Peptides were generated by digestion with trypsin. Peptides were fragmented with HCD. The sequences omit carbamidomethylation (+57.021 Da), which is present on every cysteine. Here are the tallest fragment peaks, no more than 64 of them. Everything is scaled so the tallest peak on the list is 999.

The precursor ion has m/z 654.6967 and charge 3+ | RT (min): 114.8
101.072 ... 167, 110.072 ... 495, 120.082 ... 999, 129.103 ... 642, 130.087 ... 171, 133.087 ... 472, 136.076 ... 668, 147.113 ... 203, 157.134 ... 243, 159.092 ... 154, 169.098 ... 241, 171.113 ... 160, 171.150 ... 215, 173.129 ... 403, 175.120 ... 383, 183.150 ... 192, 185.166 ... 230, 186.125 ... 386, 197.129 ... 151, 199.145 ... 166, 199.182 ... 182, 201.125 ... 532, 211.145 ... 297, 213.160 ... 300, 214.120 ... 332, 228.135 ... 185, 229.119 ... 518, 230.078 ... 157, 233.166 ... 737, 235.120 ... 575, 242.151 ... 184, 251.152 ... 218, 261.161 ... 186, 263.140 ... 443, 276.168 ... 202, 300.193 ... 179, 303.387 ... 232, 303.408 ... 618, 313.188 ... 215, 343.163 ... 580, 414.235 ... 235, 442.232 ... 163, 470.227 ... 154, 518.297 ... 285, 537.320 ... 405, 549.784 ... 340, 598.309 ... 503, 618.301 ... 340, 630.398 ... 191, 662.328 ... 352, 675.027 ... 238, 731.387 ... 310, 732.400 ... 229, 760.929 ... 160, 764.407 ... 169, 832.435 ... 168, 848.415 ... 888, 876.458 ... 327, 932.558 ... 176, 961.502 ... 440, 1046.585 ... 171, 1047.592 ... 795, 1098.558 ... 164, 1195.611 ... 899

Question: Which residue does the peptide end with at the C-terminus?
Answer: Arginine (R).

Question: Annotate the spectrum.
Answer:
y1 +R	175.120
y2 +T	276.168
y4 +IE	518.297
y8	848.415
y9 +I	961.502
y10 +H	1098.558
y10^2	549.784
y11 +P	1195.611
y11^2	598.309
y14^2 +VIL	760.929
b2 +LD	229.119
b3 +N	343.163
b4 +V	442.232
a2	201.125
a4	414.235
internal NVV	313.188
immonium H	110.072

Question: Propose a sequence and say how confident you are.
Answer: LDNVVILPHIGSADIETR [firm]

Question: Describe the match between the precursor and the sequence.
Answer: Calc. m/z 654.6933, error +5.1 ppm.

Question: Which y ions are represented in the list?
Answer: y1, y2, y4, y8, y9, y10, y11 and y14.

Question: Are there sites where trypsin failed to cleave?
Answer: No missed sites.